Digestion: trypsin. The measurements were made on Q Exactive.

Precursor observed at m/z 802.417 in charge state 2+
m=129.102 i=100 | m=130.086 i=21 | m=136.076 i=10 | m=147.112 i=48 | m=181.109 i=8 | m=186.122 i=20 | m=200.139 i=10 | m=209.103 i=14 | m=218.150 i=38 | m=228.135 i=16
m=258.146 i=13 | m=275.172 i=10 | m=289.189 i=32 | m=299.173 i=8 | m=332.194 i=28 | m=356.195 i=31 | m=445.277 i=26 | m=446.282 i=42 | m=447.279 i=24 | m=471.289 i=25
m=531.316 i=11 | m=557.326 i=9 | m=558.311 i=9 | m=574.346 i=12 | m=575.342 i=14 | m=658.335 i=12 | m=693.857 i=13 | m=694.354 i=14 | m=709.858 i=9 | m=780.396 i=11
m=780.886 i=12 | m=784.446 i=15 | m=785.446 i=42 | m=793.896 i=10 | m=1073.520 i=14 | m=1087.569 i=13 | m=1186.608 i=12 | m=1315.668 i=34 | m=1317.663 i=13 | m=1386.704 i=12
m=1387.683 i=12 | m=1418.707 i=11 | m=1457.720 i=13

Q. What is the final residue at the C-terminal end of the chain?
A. Lysine [K].

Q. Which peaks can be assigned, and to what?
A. y(1) = 147.11, y(2) = 218.15, y(3) = 289.19, y(5) = 531.32, y(10) = 1087.57, y(12) = 1317.66, y(13) = 1418.71, y(13)++ = 709.86, b(2) = 186.12, b(10) = 1073.52, b(11) = 1186.61, b(12) = 1315.67, b(12)++ = 658.34, b(13) = 1386.70, b(13)++ = 693.86, b(14) = 1457.72, y(1)-H2O = 129.10, y(1)-NH3 = 130.09, y(2)-H2O = 200.14, p-NH3++ = 793.90, b(13)++ iso1 = 694.35

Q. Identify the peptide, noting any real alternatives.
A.
  GKTTEEARAELEAAK 99%

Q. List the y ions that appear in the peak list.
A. y1, y2, y3, y5, y10, y12 and y13.

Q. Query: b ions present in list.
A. b2, b10, b11, b12, b13 and b14.

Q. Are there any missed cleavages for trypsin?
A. 2, located after K2 and R8.